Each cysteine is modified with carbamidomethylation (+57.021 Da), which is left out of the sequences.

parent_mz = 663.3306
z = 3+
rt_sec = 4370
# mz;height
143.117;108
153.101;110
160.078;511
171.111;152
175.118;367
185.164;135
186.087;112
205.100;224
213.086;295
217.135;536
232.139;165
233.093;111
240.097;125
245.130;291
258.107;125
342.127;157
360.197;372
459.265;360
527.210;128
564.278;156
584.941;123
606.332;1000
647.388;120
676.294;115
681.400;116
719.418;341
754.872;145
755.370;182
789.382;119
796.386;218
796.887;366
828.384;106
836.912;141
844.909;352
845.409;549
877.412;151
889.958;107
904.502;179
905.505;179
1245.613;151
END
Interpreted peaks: 175.12 = y1, 232.14 = y2, 360.20 = y3, 459.27 = y4, 606.33 = y5, 719.42 = y6, 904.50 = y8, 1245.61 = y11, 245.13 = b2, 217.14 = a2, 143.12 = internal IG-CO, 171.11 = internal IG, 186.09 = internal GQ, 213.09 = internal PD, 240.10 = internal EQ-H2O, 258.11 = internal EQ, 342.13 = internal PDE, 905.51 = y8 M+1
Putative peptide: MLIGAEQPDEGQIFVQGR
Reliability: 99%
PTMs: none | Chemical formula: C86H138N24O28S | Calculated mass: 1986.9833 Da | Matched intensity: 54% | Bonds covered: 9 of 17 | Protein match: Cell division ATP-binding protein FtsE (ftsE, A0A0K2GG77) | Location: 49-66 | Organism: Nitrospira moscoviensis | Neutral mass: 1986.970 Da

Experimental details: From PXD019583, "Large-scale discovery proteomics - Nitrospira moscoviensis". organism=Nitrospira moscoviensis. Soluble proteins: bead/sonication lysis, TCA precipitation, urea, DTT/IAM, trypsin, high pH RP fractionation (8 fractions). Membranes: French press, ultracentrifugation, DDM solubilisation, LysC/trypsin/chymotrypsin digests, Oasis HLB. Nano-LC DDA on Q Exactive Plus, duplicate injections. Recorded for this sample: run type: fraction series; strain: M-1; genome: NZ_CP011801.1; material: cells; medium: NOB mineral salts medium with nitrite; setting: membrane bioreactor, steady state; extract: soluble protein fraction, high pH reversed-phase fractionated; fraction: high pH fraction 5. The peptides come from proteins digested with trypsin.